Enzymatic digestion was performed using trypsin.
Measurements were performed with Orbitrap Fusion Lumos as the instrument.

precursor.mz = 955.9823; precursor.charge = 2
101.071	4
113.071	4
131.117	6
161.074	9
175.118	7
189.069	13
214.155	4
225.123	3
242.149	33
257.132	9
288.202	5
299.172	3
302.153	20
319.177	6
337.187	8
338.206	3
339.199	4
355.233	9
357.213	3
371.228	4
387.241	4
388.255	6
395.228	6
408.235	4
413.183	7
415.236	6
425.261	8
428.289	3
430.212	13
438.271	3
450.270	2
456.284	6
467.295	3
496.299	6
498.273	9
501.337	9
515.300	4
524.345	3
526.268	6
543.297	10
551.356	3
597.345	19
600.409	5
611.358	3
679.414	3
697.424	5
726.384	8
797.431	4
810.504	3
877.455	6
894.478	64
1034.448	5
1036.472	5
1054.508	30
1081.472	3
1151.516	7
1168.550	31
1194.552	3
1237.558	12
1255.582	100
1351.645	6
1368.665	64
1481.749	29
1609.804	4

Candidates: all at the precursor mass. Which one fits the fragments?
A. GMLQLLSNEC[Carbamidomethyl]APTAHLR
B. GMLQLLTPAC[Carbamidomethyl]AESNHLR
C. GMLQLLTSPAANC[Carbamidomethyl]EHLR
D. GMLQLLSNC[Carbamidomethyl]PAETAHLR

Final answer: D, GMLQLLSNC[Carbamidomethyl]PAETAHLR. b and y ions that find a matching peak: 15 for A, 11 for B, 11 for C and 18 for D.

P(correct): 99%
Ions assigned: 175.118 [y1] | 288.202 [y2] | 425.261 [y3] | 496.299 [y4] | 597.345 [y5] | 726.384 [y6] | 797.431 [y7] | 894.478 [y8] | 1054.508 [y9] | 1168.550 [y10] | 1255.582 [y11] | 1368.665 [y12] | 1481.749 [y13] | 1609.804 [y14] | 189.069 [b2] | 302.153 [b3] | 430.212 [b4] | 543.297 [b5] | 408.235 [y3-NH3] | 877.455 [y8-NH3] | 1151.516 [y10-NH3] | 1351.645 [y12-NH3] | 413.183 [b4-NH3] | 526.268 [b5-NH3] | 161.074 [a2] | 515.300 [a5] | 214.155 [internal-LQ-CO] | 242.149 [internal-LQ] | 355.233 [internal-LQL] | 101.071 [imm. Q]